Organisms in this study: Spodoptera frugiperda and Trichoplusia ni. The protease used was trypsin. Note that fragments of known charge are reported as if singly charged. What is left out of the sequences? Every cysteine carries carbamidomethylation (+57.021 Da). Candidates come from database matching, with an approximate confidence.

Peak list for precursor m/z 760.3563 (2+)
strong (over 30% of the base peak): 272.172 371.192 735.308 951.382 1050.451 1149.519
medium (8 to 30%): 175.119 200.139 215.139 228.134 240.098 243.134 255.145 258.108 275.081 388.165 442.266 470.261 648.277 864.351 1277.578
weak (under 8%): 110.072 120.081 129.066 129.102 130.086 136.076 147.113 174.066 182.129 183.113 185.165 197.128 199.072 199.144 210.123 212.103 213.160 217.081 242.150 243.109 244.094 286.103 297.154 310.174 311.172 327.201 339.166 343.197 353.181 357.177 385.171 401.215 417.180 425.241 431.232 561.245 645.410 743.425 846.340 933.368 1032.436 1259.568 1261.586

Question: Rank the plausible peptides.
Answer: LEQVVSESSCEPR
Certainty: 99%

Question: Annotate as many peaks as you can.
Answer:
mz,ion
951.382,y8
1050.451,y9
371.192,b3
272.172,y2
1149.519,y10
735.308,y6
243.134,b2
215.139,a2
864.351,y7
200.139,internal-QV-CO
470.261,b4
228.134,internal-QV
258.108,internal-EQ
175.119,y1
240.098,internal-EQ-H2O
255.145,y2-NH3
1277.578,y11
648.277,y5
442.266,a4
339.166,internal-EQV-H2O
1259.568,y11-H2O
357.177,internal-EQV
1032.436,y9-H2O
933.368,y8-H2O
561.245,y4
327.201,internal-QVV
846.340,y7-H2O
343.197,a3
353.181,b3-H2O
401.215,y3
199.144,internal-VV
217.081,internal-SE
199.072,internal-SE-H2O

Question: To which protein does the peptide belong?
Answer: Ubinuclein-1 isoform X1 (LOC118271029, A0A9R0D797, Spodoptera frugiperda), residues 335 to 347; number of other genes with the same peptide: 1.

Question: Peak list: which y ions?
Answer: y1, y2, y3, y4, y5, y6, y7, y8, y9, y10 and y11.

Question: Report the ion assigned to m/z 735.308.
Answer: m/z 735.308 is assigned as y6, that is, the last 6 residues (SSCEPR), charge 1+.